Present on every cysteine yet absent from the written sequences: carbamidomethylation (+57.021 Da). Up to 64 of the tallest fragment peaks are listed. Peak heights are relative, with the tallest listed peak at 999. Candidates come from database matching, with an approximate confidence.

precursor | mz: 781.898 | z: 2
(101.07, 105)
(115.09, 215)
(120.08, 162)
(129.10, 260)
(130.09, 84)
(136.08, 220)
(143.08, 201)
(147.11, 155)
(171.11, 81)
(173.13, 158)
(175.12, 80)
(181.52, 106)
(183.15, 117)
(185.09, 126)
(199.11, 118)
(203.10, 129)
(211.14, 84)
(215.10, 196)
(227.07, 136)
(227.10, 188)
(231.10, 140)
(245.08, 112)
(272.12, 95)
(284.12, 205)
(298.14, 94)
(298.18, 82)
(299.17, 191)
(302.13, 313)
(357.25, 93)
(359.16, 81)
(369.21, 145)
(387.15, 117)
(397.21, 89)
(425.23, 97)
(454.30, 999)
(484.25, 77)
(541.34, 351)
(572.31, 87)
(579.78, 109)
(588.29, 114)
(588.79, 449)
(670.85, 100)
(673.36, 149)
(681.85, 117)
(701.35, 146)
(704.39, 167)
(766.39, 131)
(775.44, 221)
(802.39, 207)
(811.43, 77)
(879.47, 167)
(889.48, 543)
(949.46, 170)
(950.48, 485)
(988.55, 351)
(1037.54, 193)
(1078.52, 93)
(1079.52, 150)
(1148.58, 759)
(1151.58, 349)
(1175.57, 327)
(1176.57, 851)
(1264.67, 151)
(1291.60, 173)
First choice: VDSICVNAYSPPLK
Reliability: 99%
Theoretical neutral mass: 1561.7810 Da; From protein: Inactive ATP-dependent zinc metalloprotease FTSHI 2 (KIW84_058165, A0A9D5APW6); Precursor neutral mass: 1561.781 Da; Order not fixed by the main ion series: V1-D2, P12-L13
Peaks accounted for:
147.11 y1
357.25 y3
454.30 y4
541.34 y5
704.39 y6
775.44 y7
889.48 y8
988.55 y9
1148.58 y10
215.10 b2
302.13 b3
129.10 y1-H2O
130.09 y1-NH3
284.12 b3-H2O
397.21 b4-H2O
136.08 Imm-Y

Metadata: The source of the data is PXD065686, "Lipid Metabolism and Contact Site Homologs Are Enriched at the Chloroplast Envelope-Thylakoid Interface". Biological source: Lathyrus oleraceus. Recorded for this sample: material: chloroplast membrane fraction; extract: sucrose gradient membrane fraction, in-gel tryptic digest. Protein digestion was performed with trypsin. The mass spectrometer used for acquisition was Orbitrap Eclipse.